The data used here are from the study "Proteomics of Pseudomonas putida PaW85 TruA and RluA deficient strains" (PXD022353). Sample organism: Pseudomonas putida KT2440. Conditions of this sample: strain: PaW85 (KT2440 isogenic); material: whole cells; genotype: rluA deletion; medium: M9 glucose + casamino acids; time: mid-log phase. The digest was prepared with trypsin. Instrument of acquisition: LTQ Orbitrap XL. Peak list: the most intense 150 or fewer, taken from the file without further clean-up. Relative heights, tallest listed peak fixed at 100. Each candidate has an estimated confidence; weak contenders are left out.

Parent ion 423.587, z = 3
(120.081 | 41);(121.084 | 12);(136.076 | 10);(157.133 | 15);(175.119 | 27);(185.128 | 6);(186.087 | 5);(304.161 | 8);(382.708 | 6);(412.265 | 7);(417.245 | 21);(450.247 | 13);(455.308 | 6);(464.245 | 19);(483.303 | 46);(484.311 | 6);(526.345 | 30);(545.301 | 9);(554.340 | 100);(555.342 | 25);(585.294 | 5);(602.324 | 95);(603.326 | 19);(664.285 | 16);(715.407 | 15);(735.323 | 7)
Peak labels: 157.133 (int(AL-CO)) | 175.119 (y1) | 185.128 (int(AL)) | 186.087 (int(GQ)) | 304.161 (y2) | 412.265 (b4) | 417.245 (y3) | 455.308 (a5) | 483.303 (b5) | 484.311 (b5 M+1) | 526.345 (a6) | 545.301 (y4) | 554.340 (b6) | 555.342 (b6 M+1) | 585.294 (y5-NH3) | 602.324 (y5) | 603.326 (y5 M+1) | 715.407 (y6)
Peptide candidates: {"RALAAALGQIER": "secure"}
PTMs: none
Backbone bonds with an ion: 8 of 11
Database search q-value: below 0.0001
Protein match: Protein RecA (recA, Q88ME4)